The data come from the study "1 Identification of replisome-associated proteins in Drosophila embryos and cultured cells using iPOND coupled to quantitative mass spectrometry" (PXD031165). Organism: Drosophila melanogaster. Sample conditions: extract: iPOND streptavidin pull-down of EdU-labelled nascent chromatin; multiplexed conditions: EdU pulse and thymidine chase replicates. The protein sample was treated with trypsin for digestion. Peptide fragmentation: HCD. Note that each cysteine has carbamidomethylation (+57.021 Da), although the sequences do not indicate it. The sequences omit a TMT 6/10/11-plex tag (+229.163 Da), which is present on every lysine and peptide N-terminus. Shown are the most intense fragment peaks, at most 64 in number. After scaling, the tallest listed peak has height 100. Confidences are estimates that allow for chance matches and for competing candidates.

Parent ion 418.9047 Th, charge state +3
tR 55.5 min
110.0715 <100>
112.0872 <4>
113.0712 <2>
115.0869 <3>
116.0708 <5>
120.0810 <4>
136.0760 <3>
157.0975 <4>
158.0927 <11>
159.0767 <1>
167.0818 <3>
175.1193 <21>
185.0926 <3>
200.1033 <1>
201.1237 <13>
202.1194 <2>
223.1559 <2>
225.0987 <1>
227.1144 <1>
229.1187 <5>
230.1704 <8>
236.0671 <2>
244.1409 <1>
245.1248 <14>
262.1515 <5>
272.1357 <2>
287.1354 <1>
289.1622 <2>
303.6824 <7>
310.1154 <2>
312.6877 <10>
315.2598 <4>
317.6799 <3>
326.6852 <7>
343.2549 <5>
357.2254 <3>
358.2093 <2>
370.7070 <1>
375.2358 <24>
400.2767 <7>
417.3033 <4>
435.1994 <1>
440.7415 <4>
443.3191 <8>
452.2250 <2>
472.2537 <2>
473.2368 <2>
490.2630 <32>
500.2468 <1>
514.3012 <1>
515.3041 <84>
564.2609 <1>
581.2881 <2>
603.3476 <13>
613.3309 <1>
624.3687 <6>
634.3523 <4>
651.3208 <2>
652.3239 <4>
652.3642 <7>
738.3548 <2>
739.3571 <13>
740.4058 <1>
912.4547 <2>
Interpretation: LGDHIDISR
P(correct): 0.99
Alternatives: none
PTMs: only the fixed ones
Chemical formula: C51[13C]4H92N15[15N]O17
Theoretical neutral mass: 1253.6931 Da
Protein's organism: Drosophila melanogaster
Annotated peaks: 110.0715 (Imm-H) | 515.3041 (b3) | 490.2630 (y4) | 375.2358 (y3) | 175.1193 (y1) | 245.1248 (y2-NH3) | 603.3476 (y5) | 201.1237 (IS internal) | 158.0927 (y1-NH3) | 230.1704 (cleaved tag) | 326.6852 (b4 2+) | 400.2767 (b2) | 652.3642 (b4) | 624.3687 (a4) | 229.1187 (ID internal) | 262.1515 (y2) | 343.2549 (b1) | 440.7415 (b6 2+) | 315.2598 (a1) | 112.0872 (Imm-R-NH3) | 634.3523 (b4-H2O) | 357.2254 (y3-H2O) | 317.6799 (b4-H2O 2+) | 473.2368 (y4-NH3) | 310.1154 (GDH internal) | 912.4547 (y8) | 472.2537 (y4-H2O) | 358.2093 (y3-NH3) | 370.7070 (y6 2+) | 740.4058 (y6) | 244.1409 (y2-H2O)